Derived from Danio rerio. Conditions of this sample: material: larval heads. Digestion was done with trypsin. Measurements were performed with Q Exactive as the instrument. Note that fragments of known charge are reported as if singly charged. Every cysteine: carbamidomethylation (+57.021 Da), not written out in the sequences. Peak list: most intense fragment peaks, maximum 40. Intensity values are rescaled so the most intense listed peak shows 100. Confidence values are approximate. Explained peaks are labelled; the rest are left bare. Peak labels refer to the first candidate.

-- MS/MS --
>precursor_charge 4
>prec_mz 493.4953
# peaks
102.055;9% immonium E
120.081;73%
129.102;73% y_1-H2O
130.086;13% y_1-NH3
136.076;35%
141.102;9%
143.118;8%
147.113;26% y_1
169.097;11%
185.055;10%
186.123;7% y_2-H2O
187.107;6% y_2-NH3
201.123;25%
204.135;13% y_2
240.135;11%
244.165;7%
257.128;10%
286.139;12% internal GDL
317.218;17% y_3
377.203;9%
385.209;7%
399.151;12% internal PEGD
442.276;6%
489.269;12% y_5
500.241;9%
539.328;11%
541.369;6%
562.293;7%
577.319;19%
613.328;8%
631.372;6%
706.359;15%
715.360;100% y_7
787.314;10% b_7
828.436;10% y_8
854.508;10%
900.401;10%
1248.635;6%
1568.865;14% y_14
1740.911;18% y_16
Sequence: DN[Deamidated]GDLRDDLKLPEGDLGK
Probability correct: 0.90
Could also be: none in contention
Elemental formula: C82H135N23O33
Precursor error: -3.6 ppm
Bond coverage: 9 of 17
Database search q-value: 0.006
Source protein: Eukaryotic translation initiation factor 5A-2 isoform X1 (eif5a2, A0AC58GMW1)
Position in protein: 105-122
Taxon: Danio rerio